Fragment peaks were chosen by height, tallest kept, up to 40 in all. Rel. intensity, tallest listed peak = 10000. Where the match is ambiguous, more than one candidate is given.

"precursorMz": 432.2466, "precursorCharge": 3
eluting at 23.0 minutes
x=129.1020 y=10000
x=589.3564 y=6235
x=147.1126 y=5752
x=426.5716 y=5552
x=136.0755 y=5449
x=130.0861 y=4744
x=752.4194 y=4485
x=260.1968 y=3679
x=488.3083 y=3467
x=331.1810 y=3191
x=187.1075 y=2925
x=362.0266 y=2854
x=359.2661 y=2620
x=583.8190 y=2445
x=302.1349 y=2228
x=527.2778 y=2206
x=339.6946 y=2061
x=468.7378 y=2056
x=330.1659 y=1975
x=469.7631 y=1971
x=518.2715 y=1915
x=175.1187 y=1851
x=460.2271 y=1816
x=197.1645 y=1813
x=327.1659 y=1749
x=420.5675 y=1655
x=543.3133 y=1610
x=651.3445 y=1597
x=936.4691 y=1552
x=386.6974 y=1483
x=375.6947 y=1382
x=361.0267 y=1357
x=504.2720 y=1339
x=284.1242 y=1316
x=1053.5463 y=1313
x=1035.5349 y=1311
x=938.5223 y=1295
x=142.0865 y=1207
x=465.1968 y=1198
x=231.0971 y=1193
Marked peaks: 147.1126 -> y1 +K, 260.1968 -> y2 +L, 359.2661 -> y3 +V, 488.3083 -> y4 +E, 589.3564 -> y5 +T, 752.4194 -> y6 +Y, 938.5223 -> y7 +K(+58.01), 469.7631 -> y7++, 1053.5463 -> y8 +D, 527.2778 -> y8++, 583.8190 -> y9++ +I, 543.3133 -> b4, 936.4691 -> b7 +YTE, 468.7378 -> b7++, 1035.5349 -> b8 +V, 518.2715 -> b8++, 129.1020 -> y1-H2O, 130.0861 -> y1-NH3, 460.2271 -> b7-NH3++, 426.5716 -> parent-NH3+++, 231.0971 -> internal TE, 302.1349 -> internal DK(+58.01), 330.1659 -> internal TEV, 465.1968 -> internal DK(+58.01)Y, 136.0755 -> immonium Y
Match: KIDK(+58.01)YTEVLK - 0.75

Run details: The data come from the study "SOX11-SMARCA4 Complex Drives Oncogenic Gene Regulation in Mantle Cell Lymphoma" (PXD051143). Species sampled: Homo sapiens. Conditions of this sample: strain: JVM2; material: nuclear protein extract; genotype: BioID2 only (control); treatment: doxycycline 0.1 ug/mL and biotin 50 uM; time: 24 h; extract: streptavidin pull-down of biotinylated proteins. Proteins were digested with trypsin. How were the spectra acquired? On Orbitrap Fusion Lumos, using HCD.